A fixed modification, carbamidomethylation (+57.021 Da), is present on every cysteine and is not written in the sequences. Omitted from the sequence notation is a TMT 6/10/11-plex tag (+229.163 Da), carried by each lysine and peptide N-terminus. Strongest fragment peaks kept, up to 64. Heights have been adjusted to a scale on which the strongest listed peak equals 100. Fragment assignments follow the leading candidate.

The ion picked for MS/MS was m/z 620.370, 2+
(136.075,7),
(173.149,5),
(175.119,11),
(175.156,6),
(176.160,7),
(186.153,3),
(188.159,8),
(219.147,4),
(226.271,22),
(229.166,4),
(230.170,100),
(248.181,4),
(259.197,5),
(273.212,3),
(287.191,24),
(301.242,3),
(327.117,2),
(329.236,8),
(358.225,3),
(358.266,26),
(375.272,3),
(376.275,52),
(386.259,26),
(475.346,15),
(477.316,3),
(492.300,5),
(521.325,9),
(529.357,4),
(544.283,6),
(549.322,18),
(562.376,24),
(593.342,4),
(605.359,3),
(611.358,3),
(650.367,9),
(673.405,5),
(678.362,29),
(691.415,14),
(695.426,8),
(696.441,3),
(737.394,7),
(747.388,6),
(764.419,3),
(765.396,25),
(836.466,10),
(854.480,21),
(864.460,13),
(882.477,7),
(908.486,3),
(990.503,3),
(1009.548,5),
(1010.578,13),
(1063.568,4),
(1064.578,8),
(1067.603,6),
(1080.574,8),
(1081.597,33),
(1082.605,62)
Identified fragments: immonium Y 136.075; cleaved tag 230.170; a1 259.197; b1 287.191; a2 358.266; y1 376.275; b2 386.259; y2 475.346; a3 521.325; b3 549.322; y3 562.376; parent-H2O²⁺ 611.358; a4 650.367; y4-H2O 673.405; b4 678.362; y4 691.415; b5-H2O 747.388; b5 765.396; y5-H2O 836.466; y5 854.480; b6 864.460
Sequences that fit:
1) GVYESVK | near certain, 99%
Mods: only the fixed ones; Formula: C51[13C]8H96N10[15N]2O16; Matched intensity: 60%; Protein: Inactive rhomboid protein 2 (RHBDF2, Q6PJF5); Protein positions: 444-450; Taxon: Homo sapiens; Order not shown by the fragments: none

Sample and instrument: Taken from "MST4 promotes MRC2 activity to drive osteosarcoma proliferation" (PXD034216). The sample material stems from Homo sapiens. Sample details: strain: SaOS-2; material: osteosarcoma cells; tmt mix: MST4 overexpression and empty vector control, three replicates each. Digest: trypsin. The measurements used Orbitrap Fusion as the mass spectrometer and HCD for fragmentation.